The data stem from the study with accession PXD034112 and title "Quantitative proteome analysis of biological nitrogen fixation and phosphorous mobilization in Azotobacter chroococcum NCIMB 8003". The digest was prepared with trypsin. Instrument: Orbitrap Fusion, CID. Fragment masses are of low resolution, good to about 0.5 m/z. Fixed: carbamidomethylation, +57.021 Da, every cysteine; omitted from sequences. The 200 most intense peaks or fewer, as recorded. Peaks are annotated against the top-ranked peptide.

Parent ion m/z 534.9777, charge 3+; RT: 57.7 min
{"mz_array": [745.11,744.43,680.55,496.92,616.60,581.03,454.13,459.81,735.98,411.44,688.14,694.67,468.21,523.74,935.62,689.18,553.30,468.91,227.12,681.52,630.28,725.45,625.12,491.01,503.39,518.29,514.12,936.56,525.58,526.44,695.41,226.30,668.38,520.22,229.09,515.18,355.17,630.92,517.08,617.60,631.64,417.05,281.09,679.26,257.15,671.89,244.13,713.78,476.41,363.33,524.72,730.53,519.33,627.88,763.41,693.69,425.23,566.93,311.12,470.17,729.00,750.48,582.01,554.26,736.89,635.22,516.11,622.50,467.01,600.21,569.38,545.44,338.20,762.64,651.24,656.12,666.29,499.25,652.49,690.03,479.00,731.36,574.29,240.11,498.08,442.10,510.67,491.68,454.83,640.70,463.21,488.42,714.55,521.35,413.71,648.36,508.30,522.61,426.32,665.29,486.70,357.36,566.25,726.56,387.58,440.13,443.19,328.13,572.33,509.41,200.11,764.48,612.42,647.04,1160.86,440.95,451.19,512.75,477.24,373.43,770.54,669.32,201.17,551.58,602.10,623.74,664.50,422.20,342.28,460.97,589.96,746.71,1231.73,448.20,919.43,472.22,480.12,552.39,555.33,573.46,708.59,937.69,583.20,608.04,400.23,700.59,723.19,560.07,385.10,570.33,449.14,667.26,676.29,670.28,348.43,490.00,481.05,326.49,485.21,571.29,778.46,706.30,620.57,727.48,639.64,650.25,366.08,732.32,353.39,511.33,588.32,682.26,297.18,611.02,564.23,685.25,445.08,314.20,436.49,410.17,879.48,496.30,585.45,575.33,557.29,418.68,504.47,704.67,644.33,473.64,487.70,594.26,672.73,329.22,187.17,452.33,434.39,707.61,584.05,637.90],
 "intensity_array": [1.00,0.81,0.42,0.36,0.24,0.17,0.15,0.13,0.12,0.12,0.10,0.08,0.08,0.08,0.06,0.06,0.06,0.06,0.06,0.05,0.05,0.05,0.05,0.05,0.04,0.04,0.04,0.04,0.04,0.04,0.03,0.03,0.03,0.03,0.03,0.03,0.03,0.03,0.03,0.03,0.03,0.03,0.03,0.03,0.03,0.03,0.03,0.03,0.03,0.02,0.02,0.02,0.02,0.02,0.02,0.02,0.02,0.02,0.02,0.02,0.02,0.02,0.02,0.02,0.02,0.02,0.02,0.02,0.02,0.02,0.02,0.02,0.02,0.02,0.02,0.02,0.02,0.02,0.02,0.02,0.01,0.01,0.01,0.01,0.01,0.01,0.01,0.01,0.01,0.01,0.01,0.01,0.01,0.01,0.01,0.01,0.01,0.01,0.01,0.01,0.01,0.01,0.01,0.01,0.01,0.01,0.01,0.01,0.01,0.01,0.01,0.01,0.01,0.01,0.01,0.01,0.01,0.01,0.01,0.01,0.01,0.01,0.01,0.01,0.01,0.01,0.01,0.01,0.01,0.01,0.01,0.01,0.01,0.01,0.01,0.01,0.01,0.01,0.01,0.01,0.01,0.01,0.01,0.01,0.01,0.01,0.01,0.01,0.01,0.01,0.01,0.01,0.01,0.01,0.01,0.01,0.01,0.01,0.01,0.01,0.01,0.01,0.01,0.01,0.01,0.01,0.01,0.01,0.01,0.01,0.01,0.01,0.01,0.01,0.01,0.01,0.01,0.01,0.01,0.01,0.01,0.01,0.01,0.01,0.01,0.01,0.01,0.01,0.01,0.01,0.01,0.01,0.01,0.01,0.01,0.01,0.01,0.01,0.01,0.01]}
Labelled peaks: 244.13 -> y2 +QP, 514.12 -> y5 +AAQ, 668.38 -> y7 +PG, 631.64 -> y12++, 688.14 -> y13++ +I, 229.09 -> b2 +VE, 725.45 -> b6, 935.62 -> b8 +PL, 581.03 -> b11++ +PGA, 616.60 -> b12++ +A, 680.55 -> b13++ +Q, 744.43 -> b14++ +Q, 227.12 -> y2-NH3, 355.17 -> y3-NH3, 425.23 -> y4-H2O, 553.30 -> y6-H2O, 411.44 -> b7++ or b12+++, 554.26 -> y6-H2O isotope, 669.32 -> y7 isotope, 726.56 -> b6 isotope, 936.56 -> b8 isotope
Possible sequences:
1) VEINLRPLPGAAQQP	0.99
Modifications: none | Calculated mass: 1601.8889 Da | Cleavages seen: 9 of 14 | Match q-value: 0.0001 | Measured neutral mass: 1601.911 Da